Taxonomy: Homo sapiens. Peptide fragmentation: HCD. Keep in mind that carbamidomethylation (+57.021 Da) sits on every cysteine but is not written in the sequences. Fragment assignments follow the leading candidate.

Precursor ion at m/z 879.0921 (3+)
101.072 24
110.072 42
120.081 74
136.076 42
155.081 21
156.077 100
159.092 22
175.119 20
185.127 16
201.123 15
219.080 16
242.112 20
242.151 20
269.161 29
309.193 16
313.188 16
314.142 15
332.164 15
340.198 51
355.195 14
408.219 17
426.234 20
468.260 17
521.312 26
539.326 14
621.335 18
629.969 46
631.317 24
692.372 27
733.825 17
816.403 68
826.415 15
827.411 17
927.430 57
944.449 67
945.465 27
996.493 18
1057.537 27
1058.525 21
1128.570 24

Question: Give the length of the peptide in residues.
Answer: 25 residues.

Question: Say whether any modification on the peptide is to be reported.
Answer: Yes, record oxidation on M15.

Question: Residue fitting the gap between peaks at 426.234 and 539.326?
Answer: The distance between the peaks is 113.092, which fits the residue mass of leucine or isoleucine (L/I), 113.084.

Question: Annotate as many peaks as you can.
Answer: {"y1 +H": 156.077, "y2 +I": 269.161, "y3 +A": 340.198, "y4 +Q": 468.260, "y5 +Y": 631.317, "y7 +NA": 816.403, "y8 +Q": 944.449, "y9 +L": 1057.537, "y10 +A": 1128.570, "b2 +GP": 155.081, "b3 +S": 242.112, "b4 +I": 355.195, "b5 +A": 426.234, "b6 +L": 539.326, "b9 +DTA": 826.415, "y8-NH3": 927.430, "b5-H2O": 408.219, "b6-H2O": 521.312, "int IA": 185.127, "int SI": 201.123, "int M[Oxidation]A": 219.080, "int LQ": 242.151, "int ALQ": 313.188, "int QNA": 314.142, "int LM[Oxidation]A": 332.164, "Imm-Q": 101.072, "Imm-H": 110.072, "Imm-Y": 136.076}

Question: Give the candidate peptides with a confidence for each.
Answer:
#1 GPSIALDTACSSSLM[Oxidation]ALQNAYQAIH: 0.99

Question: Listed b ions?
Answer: b2, b3, b4, b5, b6 and b9.

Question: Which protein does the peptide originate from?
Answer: Fatty acid synthase (FASN, P49327), residues 152 to 176.